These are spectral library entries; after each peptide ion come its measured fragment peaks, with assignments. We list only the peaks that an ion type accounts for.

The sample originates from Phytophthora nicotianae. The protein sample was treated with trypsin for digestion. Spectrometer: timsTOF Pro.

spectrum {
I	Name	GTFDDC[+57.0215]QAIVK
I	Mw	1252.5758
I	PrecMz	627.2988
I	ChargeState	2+
288.138, 3% "b3-H2O"; 359.268, 4% "y3"; 430.300, 4% "y4"; 474.728, 2% "y8^2+"; 475.160, 3% "internal DC[+57.0215]QA"; 558.370, 5% "y5"; 718.403, 21% "y6"; 806.272, 4% "b7-H2O"; 833.424, 56% "y7"; 877.309, 5% "b8-H2O"
930.440, 3% "y8-H2O"; 948.449, 72% "y8"; 1008.408, 7% "b9"; 1095.512, 100% "y9"; 1107.481, 18% "b10"
}
Certainty: 0.99